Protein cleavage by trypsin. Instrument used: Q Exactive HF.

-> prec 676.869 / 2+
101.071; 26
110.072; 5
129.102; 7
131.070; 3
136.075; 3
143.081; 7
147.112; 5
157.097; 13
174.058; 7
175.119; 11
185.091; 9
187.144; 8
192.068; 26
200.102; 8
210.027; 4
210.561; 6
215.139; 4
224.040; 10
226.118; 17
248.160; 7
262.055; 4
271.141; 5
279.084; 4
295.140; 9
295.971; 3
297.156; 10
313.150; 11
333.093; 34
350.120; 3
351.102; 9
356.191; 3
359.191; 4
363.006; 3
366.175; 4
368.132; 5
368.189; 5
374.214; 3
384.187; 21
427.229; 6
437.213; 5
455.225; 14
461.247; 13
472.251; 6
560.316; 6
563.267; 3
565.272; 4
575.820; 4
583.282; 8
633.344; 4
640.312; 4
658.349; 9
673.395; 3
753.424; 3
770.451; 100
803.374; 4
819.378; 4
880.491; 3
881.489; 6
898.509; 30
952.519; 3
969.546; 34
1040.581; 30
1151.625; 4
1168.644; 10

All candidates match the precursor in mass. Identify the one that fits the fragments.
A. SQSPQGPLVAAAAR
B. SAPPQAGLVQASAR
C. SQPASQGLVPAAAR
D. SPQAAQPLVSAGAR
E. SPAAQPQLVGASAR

SPQAAQPLVSAGAR, choice D. Matched b and y ion counts: 2 for A, 2 for B, 6 for C, 16 for D and 9 for E.

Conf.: 99%
Peaks accounted for: 101.071: Q immonium, 143.081: int(AA), 157.097: a2, 175.119: y1, 185.091: b2, 200.102: int(QA), 226.118: int(PQ), 271.141: int(QAA), 295.140: b3-H2O, 297.156: int(PQA), 313.150: b3, 356.191: a4, 366.175: b4-H2O, 368.189: int(PQAA), 374.214: y4, 384.187: b4, 427.229: a5, 437.213: b5-H2O, 455.225: b5, 461.247: y5, 560.316: y6, 565.272: b6-H2O, 575.820: y12-H2O++, 583.282: b6, 633.344: y13++, 673.395: y7, 753.424: y8-NH3, 770.451: y8, 880.491: y9-H2O, 881.489: y9-NH3, 898.509: y9, 952.519: y10-NH3, 969.546: y10, 1040.581: y11, 1151.625: y12-NH3, 1168.644: y12